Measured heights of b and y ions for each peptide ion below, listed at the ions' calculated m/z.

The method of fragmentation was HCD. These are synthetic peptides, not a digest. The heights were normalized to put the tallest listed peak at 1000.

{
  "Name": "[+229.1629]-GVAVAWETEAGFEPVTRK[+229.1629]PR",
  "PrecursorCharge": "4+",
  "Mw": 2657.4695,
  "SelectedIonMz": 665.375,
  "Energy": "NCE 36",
  "mzs": [175.119, 272.172, 287.192, 361.571, 386.260, 457.297, 472.616, 496.295, 539.309, 541.853, 556.366, 572.991, 606.375, 616.006, 627.403, 629.430, 678.032, 679.909, 708.420, 743.938, 791.436, 808.460, 813.482, 858.983, 923.505, 942.525, 1016.544, 1043.572, 1052.063, 1082.700],
  "intensities": [30, 20, 20, 20, 80, 300, 10, 40, 30, 220, 540, 70, 30, 20, 1000, 50, 20, 70, 450, 620, 20, 320, 270, 660, 320, 110, 100, 40, 40, 10],
  "ion": ["y1", "y2", "b1", "y7^3+", "b2", "b3", "y10^3+", "y11^3+", "y12^3+", "y7^2+", "b4", "y13^3+", "y8^2+", "y14^3+", "b5", "y3", "y15^3+", "y9^2+", "y10^2+", "y11^2+", "y19^3+", "y12^2+", "b6", "y13^2+", "y14^2+", "b7", "y15^2+", "b8", "y16^2+", "y7"]
}

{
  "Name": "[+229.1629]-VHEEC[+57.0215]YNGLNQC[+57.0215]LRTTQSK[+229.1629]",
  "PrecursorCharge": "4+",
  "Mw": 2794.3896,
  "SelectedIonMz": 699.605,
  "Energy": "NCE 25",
  "mzs": [298.174, 362.695, 376.276, 442.710, 463.308, 466.298, 475.285, 488.931, 524.242, 526.626, 531.827, 545.633, 581.263, 583.647, 591.366, 595.340, 609.774, 611.842, 666.316, 675.872, 691.345, 723.338, 724.383, 732.893, 787.367, 789.435, 817.946, 874.967, 884.413, 956.499, 1036.514, 1047.477],
  "intensities": [94, 406, 62, 812, 94, 125, 94, 62, 375, 62, 94, 31, 219, 62, 94, 94, 344, 250, 125, 344, 219, 62, 219, 1000, 31, 281, 812, 344, 156, 156, 94, 125],
  "ion": ["b3^2+", "b4^2+", "y1", "b5^2+", "y2", "b2", "y6^2+", "y10^3+", "b6^2+", "y11^3+", "y7^2+", "y12^3+", "b7^2+", "y13^3+", "y3", "b3", "b8^2+", "y8^2+", "b9^2+", "y9^2+", "y15^3+", "b10^2+", "b4", "y10^2+", "b11^2+", "y11^2+", "y12^2+", "y13^2+", "b5", "y14^2+", "y15^2+", "b6"]
}

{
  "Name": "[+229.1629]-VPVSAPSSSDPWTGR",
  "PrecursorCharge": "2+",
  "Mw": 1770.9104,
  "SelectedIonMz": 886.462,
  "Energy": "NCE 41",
  "mzs": [175.119, 232.140, 329.239, 333.188, 426.291, 519.267, 525.360, 612.392, 616.320, 683.429, 992.443, 1089.496, 1156.605, 1160.533, 1247.565, 1443.686],
  "intensities": [60, 20, 340, 20, 30, 10, 40, 60, 1000, 40, 10, 40, 30, 10, 20, 100],
  "ion": ["y1", "y2", "b1", "y3", "b2", "y4", "b3", "b4", "y5", "b5", "y9", "y10", "b10", "y11", "y12", "y14"]
}

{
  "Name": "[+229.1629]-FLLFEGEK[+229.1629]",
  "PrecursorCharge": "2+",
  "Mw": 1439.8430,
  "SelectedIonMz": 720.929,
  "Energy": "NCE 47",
  "mzs": [376.276, 377.239, 490.323, 505.318, 562.340, 603.407, 691.382, 750.475, 838.451, 879.518, 951.535],
  "intensities": [150, 1000, 510, 40, 150, 220, 90, 60, 80, 40, 50],
  "ion": ["y1", "b1", "b2", "y2", "y3", "b3", "y4", "b4", "y5", "b5", "y6"]
}

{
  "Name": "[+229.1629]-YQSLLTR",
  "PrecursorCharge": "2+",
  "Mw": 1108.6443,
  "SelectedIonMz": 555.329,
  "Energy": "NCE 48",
  "mzs": [175.119, 276.167, 389.251, 393.234, 502.335, 521.292, 589.367, 608.324, 717.425, 721.408, 834.492],
  "intensities": [870, 180, 100, 430, 60, 680, 130, 1000, 90, 330, 70],
  "ion": ["y1", "y2", "y3", "b1", "y4", "b2", "y5", "b3", "y6", "b4", "b5"]
}

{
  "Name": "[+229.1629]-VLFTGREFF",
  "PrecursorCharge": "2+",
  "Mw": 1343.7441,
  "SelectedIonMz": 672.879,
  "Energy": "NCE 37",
  "mzs": [166.086, 313.155, 329.239, 442.323, 452.284, 516.806, 589.391, 590.340, 655.320, 690.439, 747.460, 756.367, 903.436, 1016.520, 1032.604],
  "intensities": [95, 79, 603, 1000, 222, 127, 175, 48, 48, 143, 63, 79, 143, 333, 16],
  "ion": ["y1", "y2", "b1", "b2", "b6^2+", "b7^2+", "b3", "b8^2+", "y5", "b4", "b5", "y6", "y7", "y8", "b7"]
}

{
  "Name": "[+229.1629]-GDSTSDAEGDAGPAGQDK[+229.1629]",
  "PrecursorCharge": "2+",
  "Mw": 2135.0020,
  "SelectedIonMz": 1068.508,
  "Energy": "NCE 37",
  "mzs": [376.276, 402.219, 489.251, 491.303, 590.298, 619.361, 676.383, 792.357, 844.473, 863.394, 901.494, 972.531, 992.437, 1049.458, 1144.580, 1164.485, 1235.522, 1292.544, 1344.659],
  "intensities": [990, 640, 120, 220, 210, 120, 310, 1000, 250, 160, 340, 550, 250, 100, 120, 570, 140, 100, 150],
  "ion": ["y1", "b2", "b3", "y2", "b4", "y3", "y4", "b6", "y6", "b7", "y7", "y8", "b8", "b9", "y10", "b10", "b11", "b12", "y12"]
}

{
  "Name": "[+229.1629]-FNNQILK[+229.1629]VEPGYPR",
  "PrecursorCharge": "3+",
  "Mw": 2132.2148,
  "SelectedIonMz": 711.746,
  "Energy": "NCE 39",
  "mzs": [175.119, 272.172, 295.158, 377.239, 435.235, 491.282, 587.843, 589.309, 605.324, 644.385, 658.908, 700.927, 708.442, 718.352, 733.383, 764.956, 772.964, 817.420, 821.490, 821.978, 846.467, 850.001, 878.999, 931.532, 959.551, 980.059, 1174.678, 1287.762, 1400.846],
  "intensities": [170, 200, 20, 200, 50, 130, 40, 1000, 130, 80, 340, 50, 180, 130, 290, 60, 320, 120, 30, 50, 140, 120, 70, 50, 80, 60, 40, 40, 10],
  "ion": ["y1", "y2", "y5^2+", "b1", "y3", "b2", "y8^2+", "y5", "b3", "y9^2+", "b7^2+", "y10^2+", "b8^2+", "y6", "b4", "y11^2+", "b9^2+", "y7", "b10^2+", "y12^2+", "b5", "b11^2+", "y13^2+", "b12^2+", "b6", "b13^2+", "y8", "y9", "y10"]
}

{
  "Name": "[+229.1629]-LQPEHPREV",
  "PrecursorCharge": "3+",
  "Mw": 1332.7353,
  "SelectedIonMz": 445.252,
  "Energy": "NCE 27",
  "mzs": [250.645, 319.174, 343.254, 403.230, 417.737, 432.222, 471.313, 500.283, 608.835, 637.342, 697.408, 766.384, 834.467, 863.437],
  "intensities": [40, 200, 70, 30, 420, 110, 630, 1000, 20, 380, 470, 40, 20, 60],
  "ion": ["y4^2+", "y5^2+", "b1", "y3", "b5^2+", "y7^2+", "b2", "y4", "b8^2+", "y5", "b4", "y6", "b5", "y7"]
}

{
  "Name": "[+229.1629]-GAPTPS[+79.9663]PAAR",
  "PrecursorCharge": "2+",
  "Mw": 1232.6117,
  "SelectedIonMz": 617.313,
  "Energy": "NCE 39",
  "mzs": [175.119, 246.156, 287.192, 358.229, 414.246, 455.282, 556.329],
  "intensities": [780, 130, 320, 780, 1000, 60, 810],
  "ion": ["y1", "y2", "b1", "b2", "y4", "b3", "b4"]
}

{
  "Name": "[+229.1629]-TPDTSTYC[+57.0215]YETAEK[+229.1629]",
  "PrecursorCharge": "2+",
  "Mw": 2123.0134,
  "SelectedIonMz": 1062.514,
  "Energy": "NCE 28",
  "mzs": [331.218, 376.276, 505.318, 543.298, 576.355, 644.345, 677.403, 731.377, 806.446, 832.425, 897.409, 969.509, 995.488, 1129.540, 1292.603, 1393.651, 1447.625, 1581.730, 1748.752, 1793.810],
  "intensities": [1000, 560, 150, 790, 170, 110, 230, 80, 90, 150, 470, 180, 100, 160, 110, 130, 100, 420, 100, 470],
  "ion": ["b1", "y1", "y2", "b3", "y3", "b4", "y4", "b5", "y5", "b6", "y13^2+", "y6", "b7", "y7", "y8", "y9", "b10", "y11", "b13", "y13"]
}

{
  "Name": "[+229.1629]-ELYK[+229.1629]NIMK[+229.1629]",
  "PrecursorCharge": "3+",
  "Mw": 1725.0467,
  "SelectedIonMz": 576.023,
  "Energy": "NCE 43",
  "mzs": [359.213, 376.276, 472.297, 496.813, 507.316, 546.354, 553.834, 610.376, 620.400, 627.886, 635.360, 675.896, 684.428, 734.443, 1106.661],
  "intensities": [890, 1000, 550, 200, 680, 110, 480, 170, 220, 130, 320, 100, 210, 340, 50],
  "ion": ["b1", "y1", "b2", "b4^2+", "y2", "y5^2+", "b5^2+", "b6^2+", "y3", "y6^2+", "b3", "b7^2+", "y7^2+", "y4", "b5"]
}

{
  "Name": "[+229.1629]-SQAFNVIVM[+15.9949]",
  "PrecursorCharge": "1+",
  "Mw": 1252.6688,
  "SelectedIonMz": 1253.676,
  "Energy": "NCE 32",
  "mzs": [166.053, 265.122, 317.202, 445.261, 516.298, 663.366, 777.409, 876.478, 989.562, 1088.630],
  "intensities": [20, 20, 40, 140, 220, 270, 890, 1000, 730, 330],
  "ion": ["y1", "y2", "b1", "b2", "b3", "b4", "b5", "b6", "b7", "b8"]
}